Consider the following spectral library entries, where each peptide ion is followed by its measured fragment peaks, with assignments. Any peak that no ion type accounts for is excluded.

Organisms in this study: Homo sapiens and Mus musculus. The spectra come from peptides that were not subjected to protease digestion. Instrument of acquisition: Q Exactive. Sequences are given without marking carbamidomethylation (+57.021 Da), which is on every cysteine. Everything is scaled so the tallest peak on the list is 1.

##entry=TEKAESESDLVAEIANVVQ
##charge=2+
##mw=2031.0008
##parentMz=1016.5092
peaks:
(130.049,0.154) = y1-NH3
(147.076,0.487) = y1
(203.102,0.095) = a2
(229.117,0.118) = y2-NH3
(246.144,0.885) = y2
(285.155,0.208) = internal ANV
(299.171,0.083) = internal IAN
(300.155,0.084) = internal VAE
(313.186,0.103) = internal NVV
(314.171,0.117) = internal AEI
(327.202,0.150) = y3-H2O
(345.212,0.463) = y3
(384.223,0.132) = internal ANVV
(398.240,0.072) = internal IANV
(430.228,0.074) = b4
(530.294,0.071) = y5
(559.270,0.151) = b5
(595.280,0.116) = b11 2+
(630.799,0.077) = b12 2+
(646.302,0.071) = b6
(778.378,0.066) = b15-H2O 2+
(787.387,0.064) = b15 2+
(885.430,0.066) = b17-NH3 2+
(977.405,0.196) = b9
(1090.489,0.236) = b10
(1171.541,0.136) = b11-H2O
(1189.551,0.627) = b11
(1260.583,0.211) = b12
(1389.645,0.948) = b13
(1502.706,0.432) = b14
(1687.796,0.274) = b16
(1786.863,1.000) = b17
(1868.897,0.294) = b18-NH3
END
Probability correct: 99%

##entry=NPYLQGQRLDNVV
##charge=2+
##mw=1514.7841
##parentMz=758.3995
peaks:
(101.072,0.119) = Imm-Q
(136.075,0.614) = Imm-Y
(184.108,0.128) = a2
(186.123,0.070) = internal NV-CO
(195.076,0.092) = b2-NH3
(212.103,0.330) = b2
(214.118,0.070) = internal NV
(217.155,0.063) = y2
(230.077,0.061) = internal DN
(233.128,0.156) = internal PY-CO
(261.122,0.183) = internal PY
(357.154,0.256) = b3-H2O
(358.138,0.443) = b3-NH3
(374.208,0.088) = internal PYL
(375.166,0.683) = b3
(471.220,0.122) = b4-NH3
(488.249,0.206) = b4
(599.281,0.065) = b5-NH3
(616.309,0.065) = b5
(691.346,0.073) = b12-NH3 2+
(701.379,0.131) = y12 2+
(715.412,0.087) = y6
(900.489,0.887) = y8
(957.484,0.066) = b8
(1011.524,0.303) = y9-NH3
(1028.546,1.000) = y9
(1141.631,0.972) = y10
(1168.577,0.139) = b10-NH3
(1185.593,0.572) = b10
(1271.648,0.056) = a11
(1282.609,0.322) = b11-NH3
(1299.644,0.692) = b11
(1304.695,0.300) = y11
(1398.708,0.258) = b12
END
Probability correct: 99%